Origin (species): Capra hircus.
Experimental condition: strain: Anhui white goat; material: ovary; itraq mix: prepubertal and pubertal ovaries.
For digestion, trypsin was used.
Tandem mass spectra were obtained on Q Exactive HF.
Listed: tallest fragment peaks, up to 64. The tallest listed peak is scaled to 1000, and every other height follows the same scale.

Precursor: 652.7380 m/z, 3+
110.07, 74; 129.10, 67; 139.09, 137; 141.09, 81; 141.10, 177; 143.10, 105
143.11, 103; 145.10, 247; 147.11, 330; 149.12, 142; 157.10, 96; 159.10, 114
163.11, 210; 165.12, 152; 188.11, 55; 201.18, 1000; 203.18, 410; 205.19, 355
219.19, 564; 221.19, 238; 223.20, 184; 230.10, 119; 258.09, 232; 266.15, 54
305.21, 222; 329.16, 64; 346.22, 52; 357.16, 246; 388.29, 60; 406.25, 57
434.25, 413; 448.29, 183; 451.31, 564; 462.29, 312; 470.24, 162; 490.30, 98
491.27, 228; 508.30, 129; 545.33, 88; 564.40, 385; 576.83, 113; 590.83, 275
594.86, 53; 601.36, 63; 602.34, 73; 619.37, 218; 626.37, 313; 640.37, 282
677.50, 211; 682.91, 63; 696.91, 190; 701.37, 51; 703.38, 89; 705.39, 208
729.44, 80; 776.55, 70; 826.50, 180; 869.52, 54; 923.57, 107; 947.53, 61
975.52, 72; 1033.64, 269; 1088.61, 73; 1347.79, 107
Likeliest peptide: (+304.21)-EGK(+304.21)PC(+57.02)VIIK(+304.21)
Estimated confidence: confident, 99%
Theoretical neutral mass: 1955.2006 Da; Error: -4.3 ppm; Matched intensity: 32%; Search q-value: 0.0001; Precursor neutral mass: 1955.192 Da
Annotated peaks:
mz,ion
451.31,y1+
564.40,y2+
776.55,y4+
1033.64,y6+
434.25,b1+
491.27,b2+
923.57,b3+
462.29,b3++
590.83,b5++
640.37,b6++
696.91,b7++
406.25,a1+
357.16,internal PC(+57.02)V
470.24,internal PC(+57.02)VI
305.21,intact tag